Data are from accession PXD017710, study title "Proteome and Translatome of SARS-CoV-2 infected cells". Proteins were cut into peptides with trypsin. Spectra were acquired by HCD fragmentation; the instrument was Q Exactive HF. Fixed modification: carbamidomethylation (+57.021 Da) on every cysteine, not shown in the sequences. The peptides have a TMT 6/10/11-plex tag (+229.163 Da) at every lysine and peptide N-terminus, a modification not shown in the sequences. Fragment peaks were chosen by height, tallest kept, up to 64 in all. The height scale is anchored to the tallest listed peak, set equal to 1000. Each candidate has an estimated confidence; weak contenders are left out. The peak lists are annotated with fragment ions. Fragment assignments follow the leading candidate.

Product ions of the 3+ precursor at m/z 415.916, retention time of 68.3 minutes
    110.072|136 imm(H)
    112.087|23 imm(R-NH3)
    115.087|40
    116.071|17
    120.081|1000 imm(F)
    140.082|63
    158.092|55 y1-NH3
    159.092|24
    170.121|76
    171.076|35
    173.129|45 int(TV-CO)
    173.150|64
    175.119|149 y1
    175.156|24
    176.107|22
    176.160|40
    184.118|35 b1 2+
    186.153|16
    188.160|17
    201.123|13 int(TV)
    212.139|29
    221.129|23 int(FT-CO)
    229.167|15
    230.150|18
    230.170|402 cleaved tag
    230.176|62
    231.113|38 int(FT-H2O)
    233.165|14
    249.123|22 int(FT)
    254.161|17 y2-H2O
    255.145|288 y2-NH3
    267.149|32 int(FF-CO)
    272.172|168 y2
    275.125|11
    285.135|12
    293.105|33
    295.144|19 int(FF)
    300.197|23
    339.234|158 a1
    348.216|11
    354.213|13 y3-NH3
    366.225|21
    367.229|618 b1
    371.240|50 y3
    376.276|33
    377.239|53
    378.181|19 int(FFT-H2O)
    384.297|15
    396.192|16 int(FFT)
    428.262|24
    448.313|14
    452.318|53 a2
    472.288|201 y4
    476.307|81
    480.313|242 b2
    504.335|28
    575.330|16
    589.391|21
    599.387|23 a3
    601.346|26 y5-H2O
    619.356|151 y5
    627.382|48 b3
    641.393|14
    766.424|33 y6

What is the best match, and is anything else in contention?
HLFFTVPR (0.99)

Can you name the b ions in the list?
b1, b2 and b3.

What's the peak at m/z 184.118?
m/z 184.118 is assigned as b1 2+, that is, the first residue (H), charge 2+.

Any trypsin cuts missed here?
Missed cleavages: none.